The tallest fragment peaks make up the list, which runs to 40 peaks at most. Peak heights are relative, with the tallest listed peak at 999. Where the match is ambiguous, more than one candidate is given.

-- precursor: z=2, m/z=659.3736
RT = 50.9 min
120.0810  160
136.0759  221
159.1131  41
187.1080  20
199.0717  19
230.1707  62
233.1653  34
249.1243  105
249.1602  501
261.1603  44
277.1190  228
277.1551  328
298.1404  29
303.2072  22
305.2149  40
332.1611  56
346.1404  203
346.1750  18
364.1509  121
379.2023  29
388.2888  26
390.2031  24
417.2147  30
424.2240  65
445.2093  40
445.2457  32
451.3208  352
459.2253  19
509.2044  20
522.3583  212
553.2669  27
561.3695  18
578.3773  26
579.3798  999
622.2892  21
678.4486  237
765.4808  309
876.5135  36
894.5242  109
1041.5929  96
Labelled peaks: 451.3208 is y1; 522.3583 is y2; 579.3798 is y3; 678.4486 is y4; 765.4808 is y5; 894.5242 is y6; 1041.5929 is y7; 277.1551 is b2; 424.2240 is b3; 553.2669 is b4; 561.3695 is y3-18; 876.5135 is y6-18; 622.2892 is b5-18; 249.1602 is a2; 159.1131 is internal SV-28; 187.1080 is internal SV; 233.1653 is internal IF-28; 249.1243 is internal FE-28; 261.1603 is internal IF; 277.1190 is internal FE; 346.1404 is internal FES-18; 364.1509 is internal FES; 390.2031 is internal IFE; 120.0810 is imm. F; 136.0759 is imm. Y; 305.2149 is tag ion
Interpretation: YIFESVGAK[TMTpro]
Estimated confidence: high
Competing matches: none found
Molecular formula: C56[13C]7H97N11[15N]2O17 | Theoretical neutral mass: 1316.7301 Da | Cleavages seen: 7 of 8 | Species: Mus musculus | Observed mass: 1316.733 Da | Residues whose order the peaks leave open: Y1-I2

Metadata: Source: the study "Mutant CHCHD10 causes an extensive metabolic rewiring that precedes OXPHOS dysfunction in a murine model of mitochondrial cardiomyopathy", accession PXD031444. The sample was sourced from Mus musculus. Sample details: material: heart. The protease used was trypsin. The instrument in this experiment was Orbitrap Fusion Lumos; ions were fragmented by HCD.